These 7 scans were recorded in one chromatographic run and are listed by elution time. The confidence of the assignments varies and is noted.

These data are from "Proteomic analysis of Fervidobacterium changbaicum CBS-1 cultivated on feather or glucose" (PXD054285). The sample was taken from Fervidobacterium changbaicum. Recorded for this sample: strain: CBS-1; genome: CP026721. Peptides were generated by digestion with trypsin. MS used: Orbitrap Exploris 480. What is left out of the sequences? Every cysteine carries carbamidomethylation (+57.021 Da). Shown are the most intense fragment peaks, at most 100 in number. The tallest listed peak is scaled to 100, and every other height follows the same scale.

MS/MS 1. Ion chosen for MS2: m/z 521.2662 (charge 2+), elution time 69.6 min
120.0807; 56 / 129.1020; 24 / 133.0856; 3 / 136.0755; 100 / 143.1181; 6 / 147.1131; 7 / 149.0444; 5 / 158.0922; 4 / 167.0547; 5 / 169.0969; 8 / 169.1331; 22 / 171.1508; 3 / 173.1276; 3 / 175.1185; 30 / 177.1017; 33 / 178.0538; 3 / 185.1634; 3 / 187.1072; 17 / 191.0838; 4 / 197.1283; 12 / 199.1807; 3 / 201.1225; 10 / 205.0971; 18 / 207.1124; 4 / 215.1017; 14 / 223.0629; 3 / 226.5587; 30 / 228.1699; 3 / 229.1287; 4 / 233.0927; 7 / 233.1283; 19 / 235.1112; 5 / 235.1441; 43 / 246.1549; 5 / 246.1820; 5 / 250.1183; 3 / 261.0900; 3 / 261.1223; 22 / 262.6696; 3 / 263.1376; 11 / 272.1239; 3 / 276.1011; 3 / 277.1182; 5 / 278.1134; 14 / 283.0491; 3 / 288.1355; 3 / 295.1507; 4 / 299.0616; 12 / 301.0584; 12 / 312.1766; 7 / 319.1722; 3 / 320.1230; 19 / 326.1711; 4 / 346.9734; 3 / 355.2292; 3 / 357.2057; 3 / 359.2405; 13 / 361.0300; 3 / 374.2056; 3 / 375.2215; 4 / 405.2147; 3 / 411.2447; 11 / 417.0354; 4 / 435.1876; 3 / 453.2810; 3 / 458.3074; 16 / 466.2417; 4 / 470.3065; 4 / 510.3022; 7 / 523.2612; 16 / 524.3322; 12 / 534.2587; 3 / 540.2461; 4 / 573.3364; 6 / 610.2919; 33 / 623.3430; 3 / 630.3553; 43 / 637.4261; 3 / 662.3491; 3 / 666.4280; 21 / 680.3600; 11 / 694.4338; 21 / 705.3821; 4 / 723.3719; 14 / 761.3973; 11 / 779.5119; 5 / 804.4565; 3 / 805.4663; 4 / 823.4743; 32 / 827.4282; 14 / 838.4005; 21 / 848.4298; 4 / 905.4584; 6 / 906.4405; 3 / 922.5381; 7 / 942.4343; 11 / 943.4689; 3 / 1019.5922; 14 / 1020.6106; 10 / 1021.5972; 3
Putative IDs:
1. VDFGTFEVK (confidence 80%)
2. none of these (confidence 20%)
Peak assignments: F immonium (120.0807), y1-H2O (129.1020), y1 (147.1131), a2 (187.1072), b2 (215.1017), y2-H2O (228.1699), y2 (246.1820), y5 2+ (312.1766), y3 (375.2215), y7-H2O 2+ (405.2147), y5 (623.3430), y6-H2O (662.3491), y6 (680.3600), y7 (827.4282)

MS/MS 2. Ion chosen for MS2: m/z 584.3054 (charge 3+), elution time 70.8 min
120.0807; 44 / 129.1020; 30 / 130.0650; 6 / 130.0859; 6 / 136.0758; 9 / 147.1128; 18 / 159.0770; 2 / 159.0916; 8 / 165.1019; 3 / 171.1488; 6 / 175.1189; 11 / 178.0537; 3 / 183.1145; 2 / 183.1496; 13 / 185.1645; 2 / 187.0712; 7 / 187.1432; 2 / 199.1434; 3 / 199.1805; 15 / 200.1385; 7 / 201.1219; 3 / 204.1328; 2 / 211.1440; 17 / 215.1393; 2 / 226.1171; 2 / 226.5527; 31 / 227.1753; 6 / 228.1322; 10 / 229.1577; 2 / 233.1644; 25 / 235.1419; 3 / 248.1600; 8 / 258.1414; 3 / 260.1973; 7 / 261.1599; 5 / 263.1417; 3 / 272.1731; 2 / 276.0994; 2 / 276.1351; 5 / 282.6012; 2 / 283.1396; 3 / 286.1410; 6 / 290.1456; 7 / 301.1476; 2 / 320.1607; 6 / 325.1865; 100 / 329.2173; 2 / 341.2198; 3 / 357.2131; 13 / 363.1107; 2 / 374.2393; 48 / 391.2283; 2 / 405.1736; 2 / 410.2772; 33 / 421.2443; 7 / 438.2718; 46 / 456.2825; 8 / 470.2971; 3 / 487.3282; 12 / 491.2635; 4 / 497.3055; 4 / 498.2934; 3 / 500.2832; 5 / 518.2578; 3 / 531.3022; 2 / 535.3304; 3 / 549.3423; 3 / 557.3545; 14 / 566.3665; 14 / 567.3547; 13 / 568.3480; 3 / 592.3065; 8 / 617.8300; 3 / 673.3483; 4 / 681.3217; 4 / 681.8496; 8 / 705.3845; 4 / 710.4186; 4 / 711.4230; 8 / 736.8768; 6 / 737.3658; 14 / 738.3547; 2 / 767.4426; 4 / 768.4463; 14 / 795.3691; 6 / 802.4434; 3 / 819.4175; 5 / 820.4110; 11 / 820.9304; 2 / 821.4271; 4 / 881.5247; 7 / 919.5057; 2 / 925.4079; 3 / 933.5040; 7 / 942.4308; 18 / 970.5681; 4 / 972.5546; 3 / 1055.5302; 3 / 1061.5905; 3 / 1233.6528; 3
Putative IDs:
1. IFQEGDKIDITGWTK (confidence 99%)
Calculated mass: 1749.8938 Da | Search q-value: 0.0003 | Species: Fervidobacterium changbaicum
Peak assignments: F immonium (120.0807), y1-H2O (129.1020), y1-NH3 (130.0859), y1 (147.1128), W immonium (159.0916), a2 (233.1644), y2 (248.1600), b2 (261.1599), internal GDK (301.1476), internal DKI (357.2131), internal FQE (405.1736), internal KIDI (470.2971), y4 (491.2635), b4 (518.2578), y9 2+ (531.3022), y5 (592.3065), y12-NH3 2+ (673.3483), y12 2+ (681.8496), y6 (705.3845), y13-H2O 2+ (736.8768), y13-NH3 2+ (737.3658), y14 2+ (819.4175), y7 (820.4110), y8 (933.5040), y9 (1061.5905), y11 (1233.6528)

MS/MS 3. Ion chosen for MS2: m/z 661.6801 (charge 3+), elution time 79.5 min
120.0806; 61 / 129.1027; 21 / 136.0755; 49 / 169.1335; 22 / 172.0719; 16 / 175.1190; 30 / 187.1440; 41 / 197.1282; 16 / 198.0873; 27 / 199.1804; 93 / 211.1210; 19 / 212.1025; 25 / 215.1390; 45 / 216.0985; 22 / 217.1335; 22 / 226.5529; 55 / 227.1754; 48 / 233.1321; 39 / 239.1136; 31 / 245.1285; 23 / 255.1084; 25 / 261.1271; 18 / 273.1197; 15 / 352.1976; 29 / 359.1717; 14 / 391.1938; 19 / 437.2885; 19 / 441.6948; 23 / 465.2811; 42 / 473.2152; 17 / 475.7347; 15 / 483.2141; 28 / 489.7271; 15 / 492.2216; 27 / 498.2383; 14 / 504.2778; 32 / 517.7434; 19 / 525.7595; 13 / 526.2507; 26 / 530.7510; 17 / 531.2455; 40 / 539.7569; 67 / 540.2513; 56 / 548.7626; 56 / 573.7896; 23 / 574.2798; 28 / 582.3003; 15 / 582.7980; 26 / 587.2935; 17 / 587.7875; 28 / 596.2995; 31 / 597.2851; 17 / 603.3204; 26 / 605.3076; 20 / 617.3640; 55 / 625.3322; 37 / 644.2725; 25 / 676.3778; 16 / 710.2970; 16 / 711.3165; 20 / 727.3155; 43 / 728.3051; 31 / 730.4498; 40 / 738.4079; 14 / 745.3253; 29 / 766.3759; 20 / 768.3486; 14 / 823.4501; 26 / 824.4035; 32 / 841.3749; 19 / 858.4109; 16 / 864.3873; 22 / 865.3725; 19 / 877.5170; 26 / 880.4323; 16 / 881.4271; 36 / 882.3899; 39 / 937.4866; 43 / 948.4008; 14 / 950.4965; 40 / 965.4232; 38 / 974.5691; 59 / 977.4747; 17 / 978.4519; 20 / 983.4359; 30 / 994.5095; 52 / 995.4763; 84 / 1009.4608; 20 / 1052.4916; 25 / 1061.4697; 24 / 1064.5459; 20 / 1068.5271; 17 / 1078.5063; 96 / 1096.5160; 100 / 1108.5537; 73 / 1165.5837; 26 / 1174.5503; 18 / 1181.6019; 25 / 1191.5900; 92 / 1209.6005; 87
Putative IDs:
1. KM(+15.99)EVVYNEPFILITDR (confidence 90%)
Calculated mass: 1982.0183 Da | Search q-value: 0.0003 | Species: Fervidobacterium changbaicum
Peak assignments: F immonium (120.0806), Y immonium (136.0755), y1 (175.1190), y2-NH3 (273.1197), y3 (391.1938), y4 (504.2778), b5 (603.3204), y5 (617.3640), y6 (730.4498), b6 (766.3759), y7 (877.5170), b7 (880.4323), y8 (974.5691), b8 (1009.4608)

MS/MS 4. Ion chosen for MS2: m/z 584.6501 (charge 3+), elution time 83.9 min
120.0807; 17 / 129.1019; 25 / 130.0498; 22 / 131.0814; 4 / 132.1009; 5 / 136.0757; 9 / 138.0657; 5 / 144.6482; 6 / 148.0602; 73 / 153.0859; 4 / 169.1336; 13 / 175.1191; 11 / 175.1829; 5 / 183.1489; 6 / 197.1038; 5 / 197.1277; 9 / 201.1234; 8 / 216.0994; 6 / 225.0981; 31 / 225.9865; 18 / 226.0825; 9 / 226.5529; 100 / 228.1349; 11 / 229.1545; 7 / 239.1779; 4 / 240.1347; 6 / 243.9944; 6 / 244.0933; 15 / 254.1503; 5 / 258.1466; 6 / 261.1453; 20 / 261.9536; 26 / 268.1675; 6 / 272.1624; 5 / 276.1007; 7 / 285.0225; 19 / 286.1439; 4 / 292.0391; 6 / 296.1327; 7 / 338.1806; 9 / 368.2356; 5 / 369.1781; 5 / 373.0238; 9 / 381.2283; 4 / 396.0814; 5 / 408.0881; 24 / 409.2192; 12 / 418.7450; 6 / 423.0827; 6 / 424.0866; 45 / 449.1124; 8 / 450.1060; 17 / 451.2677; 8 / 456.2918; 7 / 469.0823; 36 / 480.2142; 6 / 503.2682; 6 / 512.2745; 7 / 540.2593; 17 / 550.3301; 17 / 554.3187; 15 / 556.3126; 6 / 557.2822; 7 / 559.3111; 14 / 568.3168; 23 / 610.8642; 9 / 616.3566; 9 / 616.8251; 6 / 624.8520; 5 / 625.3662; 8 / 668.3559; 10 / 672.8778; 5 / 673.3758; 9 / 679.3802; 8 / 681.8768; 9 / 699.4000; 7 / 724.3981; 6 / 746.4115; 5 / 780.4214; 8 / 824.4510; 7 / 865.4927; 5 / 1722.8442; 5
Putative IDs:
1. HSAIMKPVASLLNELE (confidence 99%)
Calculated mass: 1750.9288 Da | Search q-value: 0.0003 | Species: Fervidobacterium changbaicum
Peak assignments: y1-H2O (130.0498), y1 (148.0602), a2 (197.1038), b2 (225.0981), internal VAS-H2O (240.1347), internal SAI-H2O (254.1503), internal VAS (258.1466), y2 (261.1453), internal PVA (268.1675), internal SAI (272.1624), b3 (296.1327), b4 (409.2192), b10-NH3 2+ (503.2682), b5 (540.2593), b11-H2O 2+ (559.3111), b11 2+ (568.3168), b12-NH3 2+ (616.3566), b12 2+ (624.8520), b6 (668.3559), b13-H2O 2+ (672.8778), b13-NH3 2+ (673.3758), b13 2+ (681.8768), b14 2+ (746.4115)

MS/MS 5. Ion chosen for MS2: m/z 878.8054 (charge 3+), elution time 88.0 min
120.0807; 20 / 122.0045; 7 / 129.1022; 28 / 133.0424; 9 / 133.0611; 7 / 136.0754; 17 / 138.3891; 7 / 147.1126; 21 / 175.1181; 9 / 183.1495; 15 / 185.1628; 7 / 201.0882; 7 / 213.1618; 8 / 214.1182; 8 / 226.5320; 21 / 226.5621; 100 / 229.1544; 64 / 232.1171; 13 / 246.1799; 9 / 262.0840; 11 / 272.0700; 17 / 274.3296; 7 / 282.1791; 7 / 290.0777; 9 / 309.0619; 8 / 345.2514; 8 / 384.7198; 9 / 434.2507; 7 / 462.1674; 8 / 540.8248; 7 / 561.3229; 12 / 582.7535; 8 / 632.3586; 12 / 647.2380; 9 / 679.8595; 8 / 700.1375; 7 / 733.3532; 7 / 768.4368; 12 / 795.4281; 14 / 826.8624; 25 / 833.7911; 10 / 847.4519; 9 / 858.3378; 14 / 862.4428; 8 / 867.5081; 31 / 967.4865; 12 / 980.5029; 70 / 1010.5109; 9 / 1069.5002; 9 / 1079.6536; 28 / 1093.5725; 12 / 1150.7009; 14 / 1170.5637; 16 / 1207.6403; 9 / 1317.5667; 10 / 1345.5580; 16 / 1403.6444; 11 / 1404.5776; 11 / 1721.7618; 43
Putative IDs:
1. KLANVQNVLVAEM(+15.99)NLGQYASEVVK via the M+1 peak (confidence 99%)
Calculated mass: 2632.3894 Da | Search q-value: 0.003 | Species: Fervidobacterium changbaicum
Peak assignments: y1-H2O (129.1022), Y immonium (136.0754), y1 (147.1126), y2-NH3 (229.1544), y2 (246.1799), y3 (345.2514), b7 2+ (384.7198), b8 2+ (434.2507), internal AEM(+15.99)N (462.1674), y5 (561.3229), y6 (632.3586), y13-H2O 2+ (733.3532), b7 (768.4368), y7 (795.4281), b16-NH3 2+ (847.4519), b8 (867.5081), y9 (980.5029), b10 (1079.6536), y10 (1093.5725), b11 (1150.7009), y11 (1207.6403)

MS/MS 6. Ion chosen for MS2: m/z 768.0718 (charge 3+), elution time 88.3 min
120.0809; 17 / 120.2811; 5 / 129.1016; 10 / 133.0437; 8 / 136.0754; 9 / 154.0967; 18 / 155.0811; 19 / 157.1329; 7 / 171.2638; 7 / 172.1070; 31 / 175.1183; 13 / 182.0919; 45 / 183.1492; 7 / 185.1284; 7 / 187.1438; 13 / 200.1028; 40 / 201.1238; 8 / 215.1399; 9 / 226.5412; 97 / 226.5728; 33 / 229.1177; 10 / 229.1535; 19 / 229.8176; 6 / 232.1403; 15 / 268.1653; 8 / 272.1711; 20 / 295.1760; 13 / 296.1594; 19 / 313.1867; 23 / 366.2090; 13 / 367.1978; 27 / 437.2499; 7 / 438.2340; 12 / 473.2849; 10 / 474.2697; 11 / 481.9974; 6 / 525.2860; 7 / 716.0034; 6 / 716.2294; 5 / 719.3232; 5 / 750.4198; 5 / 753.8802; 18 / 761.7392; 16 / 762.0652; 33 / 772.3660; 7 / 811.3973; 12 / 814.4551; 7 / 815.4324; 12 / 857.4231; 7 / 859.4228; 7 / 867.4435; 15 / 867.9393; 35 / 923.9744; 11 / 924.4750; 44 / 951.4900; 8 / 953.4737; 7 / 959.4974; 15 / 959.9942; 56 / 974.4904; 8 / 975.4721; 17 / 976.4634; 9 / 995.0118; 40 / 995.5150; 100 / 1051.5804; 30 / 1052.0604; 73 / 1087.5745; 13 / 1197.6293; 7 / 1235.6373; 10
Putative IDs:
1. QAIAALIDRDFICNQVLQ(+0.98)GR (confidence 40%)
2. QAIAALIDRDFICN(+0.98)QVLQGR (confidence 35%)
3. QAIAALIDRDFICNQ(+0.98)VLQGR (confidence 20%)
Species: Fervidobacterium changbaicum
Peak assignments under the best match: F immonium (120.0809), C(cam) immonium (133.0437), internal AI-CO (157.1329), a2 (172.1070), y1 (175.1183), b2-H2O (182.0919), internal AI (185.1284), b2 (200.1028), internal ID-CO (201.1238), internal ID (229.1177), y2 (232.1403), b3-H2O (295.1760), b3-NH3 (296.1594), b3 (313.1867), b4-H2O (366.2090), b4-NH3 (367.1978), b5-H2O (437.2499), b5-NH3 (438.2340), y4 (474.2697), b10-H2O 2+ (525.2860), y12 2+ (753.8802), precursor-H2O 3+ (762.0652), y13 2+ (811.3973), y7 (815.4324), y14-NH3 2+ (859.4228), y14 2+ (867.9393), y15 2+ (924.4750), y16-NH3 2+ (951.4900), y16 2+ (959.9942), y8 (975.4721), y17 2+ (995.5150), y18 2+ (1052.0604), y19 2+ (1087.5745), b11-NH3 (1197.6293), y10 (1235.6373)

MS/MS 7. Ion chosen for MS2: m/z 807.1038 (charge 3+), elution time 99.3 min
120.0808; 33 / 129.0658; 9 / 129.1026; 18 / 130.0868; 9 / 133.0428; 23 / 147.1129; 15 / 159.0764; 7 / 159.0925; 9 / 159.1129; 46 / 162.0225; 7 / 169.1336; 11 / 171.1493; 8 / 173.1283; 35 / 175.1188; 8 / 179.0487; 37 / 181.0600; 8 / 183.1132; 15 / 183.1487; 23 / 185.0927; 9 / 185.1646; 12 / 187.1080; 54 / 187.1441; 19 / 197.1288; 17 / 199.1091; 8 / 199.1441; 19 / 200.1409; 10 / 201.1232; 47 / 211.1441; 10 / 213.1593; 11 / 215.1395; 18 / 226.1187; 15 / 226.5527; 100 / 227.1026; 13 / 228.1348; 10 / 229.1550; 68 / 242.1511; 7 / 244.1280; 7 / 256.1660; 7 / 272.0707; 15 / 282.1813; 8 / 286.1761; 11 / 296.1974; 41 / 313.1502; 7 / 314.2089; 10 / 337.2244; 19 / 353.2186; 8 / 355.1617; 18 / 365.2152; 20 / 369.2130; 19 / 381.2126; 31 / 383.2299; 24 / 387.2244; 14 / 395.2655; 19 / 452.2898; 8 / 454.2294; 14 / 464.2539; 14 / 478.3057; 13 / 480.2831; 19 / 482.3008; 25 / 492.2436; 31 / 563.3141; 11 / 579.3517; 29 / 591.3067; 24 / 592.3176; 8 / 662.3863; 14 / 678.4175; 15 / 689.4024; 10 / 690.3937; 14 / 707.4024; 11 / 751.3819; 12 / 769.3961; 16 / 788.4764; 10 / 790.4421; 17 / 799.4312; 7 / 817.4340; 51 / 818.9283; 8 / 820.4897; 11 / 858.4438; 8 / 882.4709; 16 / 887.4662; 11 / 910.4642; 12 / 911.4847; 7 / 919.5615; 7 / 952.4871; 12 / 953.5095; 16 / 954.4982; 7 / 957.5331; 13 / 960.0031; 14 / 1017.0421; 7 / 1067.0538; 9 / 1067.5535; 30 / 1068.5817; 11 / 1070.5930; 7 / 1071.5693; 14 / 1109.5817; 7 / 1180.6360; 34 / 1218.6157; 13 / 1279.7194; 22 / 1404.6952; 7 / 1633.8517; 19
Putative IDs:
1. SVVTLVGEPEQVLNALFDMTKK via the M+1 peak (confidence 99%)
Calculated mass: 2417.2876 Da | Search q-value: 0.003 | Species: Fervidobacterium changbaicum
Peak assignments: F immonium (120.0808), y1-H2O (129.1026), y1-NH3 (130.0868), y1 (147.1129), a2 (159.1129), b2 (187.1080), b3 (286.1761), internal VTL-H2O (296.1974), internal VTL (314.2089), internal PEQ (355.1617), b4-H2O (369.2130), b4 (387.2244), internal PEQV (454.2294), b5-H2O (482.3008), y6-H2O (751.3819), y6 (769.3961), y14 2+ (817.4340), y7 (882.4709), y16 2+ (910.4642), y8 (953.5095), y17 2+ (960.0031), y19 2+ (1067.0538), y9 (1067.5535), y10 (1180.6360), y11 (1279.7194), y14 (1633.8517)